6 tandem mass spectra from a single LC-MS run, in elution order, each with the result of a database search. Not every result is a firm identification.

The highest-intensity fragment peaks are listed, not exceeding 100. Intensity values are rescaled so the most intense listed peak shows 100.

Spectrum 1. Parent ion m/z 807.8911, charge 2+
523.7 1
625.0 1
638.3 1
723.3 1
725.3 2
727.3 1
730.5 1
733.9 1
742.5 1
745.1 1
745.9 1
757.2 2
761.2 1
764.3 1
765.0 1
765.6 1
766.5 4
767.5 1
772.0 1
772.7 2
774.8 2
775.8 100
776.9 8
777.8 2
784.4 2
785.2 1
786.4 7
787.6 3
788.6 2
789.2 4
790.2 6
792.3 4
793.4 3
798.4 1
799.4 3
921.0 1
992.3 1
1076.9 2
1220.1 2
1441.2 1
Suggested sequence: [TMT6plex]-TGYSM[Oxidation]VQENGQR
Chance of being right: 60%
Alternatives: none
Neutral mass: 1613.768 Da
Peaks accounted for: -

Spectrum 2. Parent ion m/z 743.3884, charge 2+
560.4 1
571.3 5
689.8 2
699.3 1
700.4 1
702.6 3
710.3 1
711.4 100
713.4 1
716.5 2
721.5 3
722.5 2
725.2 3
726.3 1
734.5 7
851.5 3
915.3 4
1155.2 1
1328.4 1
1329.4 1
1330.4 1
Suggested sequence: [TMT6plex]-VELDTHGC[Carbamidomethyl]GLR
Chance of being right: 60%
Alternatives: none
Neutral mass: 1484.762 Da
Peaks accounted for: [(571.3, "b3+"), (734.5, "prec-H2O++"), (915.3, "y8+")]

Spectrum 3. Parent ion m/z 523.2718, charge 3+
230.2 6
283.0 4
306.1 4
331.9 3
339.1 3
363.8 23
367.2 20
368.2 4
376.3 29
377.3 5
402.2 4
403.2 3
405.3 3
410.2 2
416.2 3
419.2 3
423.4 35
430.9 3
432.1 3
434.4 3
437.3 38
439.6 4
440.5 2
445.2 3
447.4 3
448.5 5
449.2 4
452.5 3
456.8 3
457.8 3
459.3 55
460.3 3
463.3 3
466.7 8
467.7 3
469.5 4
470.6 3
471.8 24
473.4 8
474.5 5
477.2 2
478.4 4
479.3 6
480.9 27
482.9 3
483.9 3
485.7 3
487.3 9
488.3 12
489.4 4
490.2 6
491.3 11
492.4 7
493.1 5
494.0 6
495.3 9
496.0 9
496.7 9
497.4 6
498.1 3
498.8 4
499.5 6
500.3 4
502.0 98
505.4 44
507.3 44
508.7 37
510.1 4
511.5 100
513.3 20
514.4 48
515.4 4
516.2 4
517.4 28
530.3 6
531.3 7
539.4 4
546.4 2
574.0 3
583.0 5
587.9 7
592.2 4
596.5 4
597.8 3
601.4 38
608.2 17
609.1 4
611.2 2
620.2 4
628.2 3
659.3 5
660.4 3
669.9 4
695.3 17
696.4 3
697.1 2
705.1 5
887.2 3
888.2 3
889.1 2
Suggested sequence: [TMT6plex]-HPM[Oxidation]DFSTMK[TMT6plex]
Chance of being right: 99%
Alternatives: none
Chemical formula: C63[13C]8H112N14[15N]2O19S2 | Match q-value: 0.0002 | Taxon: Homo sapiens | Neutral mass: 1566.794 Da
Peaks accounted for: [(363.8, "b4++"), (367.2, "b1+"), (368.2, "b1+ isotope"), (376.3, "y1+"), (377.3, "y1+ isotope"), (437.3, "b5++"), (471.8, "b6-H2O++"), (480.9, "b6++"), (507.3, "y2+"), (517.4, "prec-H2O+++"), (601.4, "y8++"), (608.2, "y3+"), (609.1, "y3+ isotope"), (611.2, "b3+"), (695.3, "y4+"), (696.4, "y4+ isotope")]

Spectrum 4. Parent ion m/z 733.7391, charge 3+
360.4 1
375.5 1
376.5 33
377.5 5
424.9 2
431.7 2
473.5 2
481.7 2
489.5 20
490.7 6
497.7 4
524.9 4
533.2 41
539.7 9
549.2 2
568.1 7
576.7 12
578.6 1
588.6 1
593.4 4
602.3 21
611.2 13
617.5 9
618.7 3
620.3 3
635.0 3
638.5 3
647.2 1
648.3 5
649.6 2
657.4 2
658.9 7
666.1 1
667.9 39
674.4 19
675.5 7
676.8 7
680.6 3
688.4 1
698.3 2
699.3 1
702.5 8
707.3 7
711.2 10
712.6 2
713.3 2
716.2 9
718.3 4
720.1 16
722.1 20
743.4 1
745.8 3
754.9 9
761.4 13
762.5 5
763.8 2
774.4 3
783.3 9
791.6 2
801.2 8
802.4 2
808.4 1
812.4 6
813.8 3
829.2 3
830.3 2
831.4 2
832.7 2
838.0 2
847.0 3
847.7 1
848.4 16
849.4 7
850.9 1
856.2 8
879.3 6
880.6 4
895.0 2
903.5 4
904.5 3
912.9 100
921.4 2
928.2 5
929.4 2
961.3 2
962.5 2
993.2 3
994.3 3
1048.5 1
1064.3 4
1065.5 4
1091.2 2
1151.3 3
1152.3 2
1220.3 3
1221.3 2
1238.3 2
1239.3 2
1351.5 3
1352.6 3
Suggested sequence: [TMT6plex]-YSLQSANASSLSSGQLK[TMT6plex]
Chance of being right: 99%
Alternatives: none
Chemical formula: C89[13C]8H161N23[15N]2O32 | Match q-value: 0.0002 | Taxon: Homo sapiens | Neutral mass: 2198.195 Da
Peaks accounted for: [(376.5, "y1+"), (377.5, "y1+ isotope"), (489.5, "y2+"), (490.7, "y2+ isotope"), (524.9, "y8++"), (533.2, "b8++"), (576.7, "b9++"), (593.4, "b3+"), (611.2, "b10-H2O++ or b10-NH3++"), (617.5, "y3+"), (618.7, "y3+ isotope"), (657.4, "y4-NH3+"), (674.4, "y4+"), (675.5, "y4+ isotope"), (711.2, "b12-H2O++"), (720.1, "b12++"), (761.4, "y5+"), (762.5, "y5+ isotope"), (783.3, "b14-H2O++"), (848.4, "y6+"), (849.4, "y6+ isotope"), (856.2, "b15++"), (912.9, "b16++")]

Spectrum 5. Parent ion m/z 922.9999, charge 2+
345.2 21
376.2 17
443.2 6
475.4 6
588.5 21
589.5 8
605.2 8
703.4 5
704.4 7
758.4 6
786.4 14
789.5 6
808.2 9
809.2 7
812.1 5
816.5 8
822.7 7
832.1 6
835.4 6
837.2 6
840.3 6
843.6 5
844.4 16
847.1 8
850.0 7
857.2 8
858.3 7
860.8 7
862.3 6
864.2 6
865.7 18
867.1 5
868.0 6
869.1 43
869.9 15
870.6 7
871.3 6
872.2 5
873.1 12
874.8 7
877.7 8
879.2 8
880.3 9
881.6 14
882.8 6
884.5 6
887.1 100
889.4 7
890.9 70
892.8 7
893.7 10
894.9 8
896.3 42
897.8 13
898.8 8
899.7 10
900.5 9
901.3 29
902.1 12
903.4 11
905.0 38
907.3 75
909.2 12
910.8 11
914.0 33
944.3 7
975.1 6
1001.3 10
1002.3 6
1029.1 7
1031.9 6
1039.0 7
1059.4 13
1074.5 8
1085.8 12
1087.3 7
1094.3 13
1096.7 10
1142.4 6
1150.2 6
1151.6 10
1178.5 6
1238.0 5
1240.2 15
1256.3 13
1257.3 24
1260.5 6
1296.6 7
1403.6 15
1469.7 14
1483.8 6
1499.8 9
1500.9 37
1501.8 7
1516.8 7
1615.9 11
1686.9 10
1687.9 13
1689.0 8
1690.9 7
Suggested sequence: [TMT6plex]-VLYGPLEGC[Carbamidomethyl]LAPNGR
Chance of being right: 90%
Alternatives: none
Chemical formula: C79[13C]4H134N21[15N]O23S | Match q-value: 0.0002 | Taxon: Homo sapiens | Neutral mass: 1843.985 Da
Peaks accounted for: [(443.2, "y4+"), (605.2, "b3+"), (844.4, "y8+"), (914.0, "prec-H2O++"), (1001.3, "b7+"), (1002.3, "b7+ isotope"), (1403.6, "y13+"), (1499.8, "b12+"), (1516.8, "y14+")]

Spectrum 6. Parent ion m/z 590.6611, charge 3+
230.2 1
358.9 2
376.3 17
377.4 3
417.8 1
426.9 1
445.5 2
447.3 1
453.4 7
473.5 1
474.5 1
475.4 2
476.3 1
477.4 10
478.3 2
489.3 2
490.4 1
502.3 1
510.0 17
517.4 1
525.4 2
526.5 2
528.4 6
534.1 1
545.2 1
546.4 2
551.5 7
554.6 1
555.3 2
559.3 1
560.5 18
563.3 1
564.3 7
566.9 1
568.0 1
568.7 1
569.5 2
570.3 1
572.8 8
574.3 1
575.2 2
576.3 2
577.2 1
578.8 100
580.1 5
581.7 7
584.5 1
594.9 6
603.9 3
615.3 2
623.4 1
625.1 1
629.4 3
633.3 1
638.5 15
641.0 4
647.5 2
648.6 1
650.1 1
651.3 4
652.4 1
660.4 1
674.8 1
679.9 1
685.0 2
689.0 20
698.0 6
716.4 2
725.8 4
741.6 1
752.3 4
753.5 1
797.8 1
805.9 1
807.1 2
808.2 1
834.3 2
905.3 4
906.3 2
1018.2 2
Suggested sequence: [TMT6plex]-GGDLFDAITSSTK[TMT6plex]
Chance of being right: 90%
Alternatives: none
Chemical formula: C72[13C]8H130N16[15N]2O26 | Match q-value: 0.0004 | Taxon: Homo sapiens | Neutral mass: 1768.961 Da
Peaks accounted for: [(376.3, "y1+"), (377.4, "y1+ isotope"), (453.4, "b7++"), (477.4, "y2+"), (478.3, "y2+ isotope"), (510.0, "b8++"), (551.5, "b9-H2O++"), (560.5, "b9++"), (564.3, "y3+"), (594.9, "b10-H2O++"), (603.9, "b10++"), (638.5, "b11-H2O++"), (651.3, "y4+"), (652.4, "y4+ isotope"), (689.0, "b12-H2O++"), (698.0, "b12++"), (752.3, "y5+"), (753.5, "y5+ isotope"), (905.3, "b7+"), (906.3, "b7+ isotope")]

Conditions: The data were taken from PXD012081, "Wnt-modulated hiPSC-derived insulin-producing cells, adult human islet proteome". Biological source: Homo sapiens. Experimental condition: run type: fraction series; material: hiPSC-derived pancreatic endocrine cells and adult pancreatic islets (mixed in TMT pool); extract: basic pH reversed-phase peptide fraction. The proteins had been digested by trypsin. Note that the data were acquired on Orbitrap Fusion with CID fragmentation. MS2 resolution: low (0.5 m/z tolerance).